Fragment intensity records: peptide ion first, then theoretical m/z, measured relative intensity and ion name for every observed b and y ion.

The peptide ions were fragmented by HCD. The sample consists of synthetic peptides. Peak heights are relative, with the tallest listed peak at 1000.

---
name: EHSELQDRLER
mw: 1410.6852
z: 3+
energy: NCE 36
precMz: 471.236
mz_values: [175.119,267.109,287.177,304.162,344.690,354.141,408.720,417.246,465.262,483.183,529.783,554.773,573.299,596.267,641.829]
intensity_values: [329,185,243,46,22,23,48,76,230,4,146,12,1000,7,21]
assignment: ["y1","b2","y4^2","y2","y5^2","b3","y6^2","y3","y7^2","b4","y8^2","b9^2","y9^2","b5","y10^2"]

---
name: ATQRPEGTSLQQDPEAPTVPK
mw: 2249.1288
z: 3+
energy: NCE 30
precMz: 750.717
mz_values: [147.113,173.092,244.166,271.171,301.151,343.234,370.688,419.737,421.212,444.282,457.252,464.728,477.251,521.270,541.334,585.299,605.309,612.372,649.328,683.347,706.842,740.369,741.414,819.890,838.467,841.416,855.408,897.449,928.448,953.494,1041.532,1081.552,1169.591,1209.611,1297.650,1412.676,1709.809]
intensity_values: [78,85,878,13,15,54,8,580,39,15,243,130,50,99,438,145,16,239,96,120,55,53,88,22,1000,175,28,11,402,308,439,186,258,58,44,240,25]
assignment: ["y1","b2","y2","y5^2","b3","y3","b7^2","y8^2","b8^2","y4","b4","b9^2","y9^2","b10^2","y5","b11^2","y11^2","y6","b12^2","b6","b13^2","b7","y7","b15^2","y8","b8","b16^2","y17^2","b9","y9","b10","y10","b11","y11","b12","b13","b16"]

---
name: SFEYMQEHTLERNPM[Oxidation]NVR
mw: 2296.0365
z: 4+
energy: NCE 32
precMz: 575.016
mz_values: [175.119,235.108,316.663,364.150,451.735,461.570,535.266,547.271,572.798,590.951,623.322,632.318,645.305,688.319,691.852,746.361,756.373,776.348,820.402,885.922,967.454]
intensity_values: [421,813,84,205,116,89,148,316,194,626,461,233,1000,637,768,134,664,103,622,411,110]
assignment: ["y1","b2","y5^2","b3","y7^2","y11^3","y4","y13^3","y9^2","y14^3","y10^2","y5","y15^3","y16^3","y11^2","y6","y12^2","b12^2","y13^2","y14^2","y15^2"]

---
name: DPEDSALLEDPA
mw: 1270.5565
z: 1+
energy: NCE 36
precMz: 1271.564
mz_values: [213.087,342.130,457.157,615.226,728.310]
intensity_values: [285,1000,571,415,290]
assignment: ["b2","b3","b4","b6","b7"]

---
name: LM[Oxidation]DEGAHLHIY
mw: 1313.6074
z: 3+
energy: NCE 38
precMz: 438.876
mz_values: [182.081,261.127,295.165,341.687,376.154,377.206,385.661,405.716,432.224,442.203,470.238,505.196,527.751,545.308,633.255,682.367,753.404,770.314,810.426,883.398,939.468,1054.495]
intensity_values: [1000,172,417,108,104,36,211,72,528,31,60,32,65,135,121,113,42,497,163,104,68,35]
assignment: ["y1","b2","y2","y5^2","b3","y6^2","b7^2","y7^2","y3","b8^2","y8^2","b4","y9^2","y4","b6","y5","y6","b7","y7","b8","y8","y9"]